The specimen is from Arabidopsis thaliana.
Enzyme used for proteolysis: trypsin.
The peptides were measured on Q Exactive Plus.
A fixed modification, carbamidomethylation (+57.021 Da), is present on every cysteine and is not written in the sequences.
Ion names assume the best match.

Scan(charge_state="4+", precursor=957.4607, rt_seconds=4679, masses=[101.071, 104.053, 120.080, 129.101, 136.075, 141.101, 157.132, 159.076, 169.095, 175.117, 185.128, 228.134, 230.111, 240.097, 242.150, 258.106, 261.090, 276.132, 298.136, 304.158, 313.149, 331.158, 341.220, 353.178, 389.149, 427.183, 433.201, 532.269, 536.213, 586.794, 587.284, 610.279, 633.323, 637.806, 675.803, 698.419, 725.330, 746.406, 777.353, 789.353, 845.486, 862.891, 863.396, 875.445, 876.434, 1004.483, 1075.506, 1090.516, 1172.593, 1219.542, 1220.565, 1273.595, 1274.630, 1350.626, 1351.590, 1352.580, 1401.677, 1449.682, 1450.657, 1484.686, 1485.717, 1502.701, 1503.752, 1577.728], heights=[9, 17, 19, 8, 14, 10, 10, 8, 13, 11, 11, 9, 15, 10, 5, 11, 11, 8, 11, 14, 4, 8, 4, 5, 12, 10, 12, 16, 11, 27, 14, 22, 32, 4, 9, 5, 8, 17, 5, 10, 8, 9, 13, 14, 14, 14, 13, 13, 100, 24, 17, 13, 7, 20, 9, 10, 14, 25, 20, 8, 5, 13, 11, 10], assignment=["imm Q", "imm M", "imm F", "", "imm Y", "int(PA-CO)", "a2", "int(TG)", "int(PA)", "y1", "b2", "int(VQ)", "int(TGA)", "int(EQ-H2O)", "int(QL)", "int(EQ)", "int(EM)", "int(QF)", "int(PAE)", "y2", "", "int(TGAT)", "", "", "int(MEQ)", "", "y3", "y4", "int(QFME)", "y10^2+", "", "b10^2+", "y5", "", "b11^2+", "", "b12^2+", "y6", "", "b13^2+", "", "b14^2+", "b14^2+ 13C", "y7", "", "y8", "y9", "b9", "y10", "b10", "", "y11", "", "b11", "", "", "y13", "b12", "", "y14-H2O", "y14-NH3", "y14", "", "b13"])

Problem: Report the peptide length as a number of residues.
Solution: Peptide length = 33 residues.

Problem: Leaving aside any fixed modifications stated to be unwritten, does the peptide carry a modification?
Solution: No, none to report.

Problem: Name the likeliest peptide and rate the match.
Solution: LAEQAERYEEMVQFMEQLVTGATPAEELTVEER
Certainty: 0.99
Competing matches: none found

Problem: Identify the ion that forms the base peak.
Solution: m/z 1172.593 is identified as y10, representing the last 10 residues (PAEELTVEER), charge 1+.

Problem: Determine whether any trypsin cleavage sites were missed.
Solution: Count: 1. Location: after R7.

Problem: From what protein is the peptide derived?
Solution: 14-3-3-like protein G-BOX factor 14 lambda (GRF6, P48349), residues 16 to 48; it is shared, with other genes numbering 1.

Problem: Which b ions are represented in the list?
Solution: b2, b9, b10, b11, b12, b13 and b14.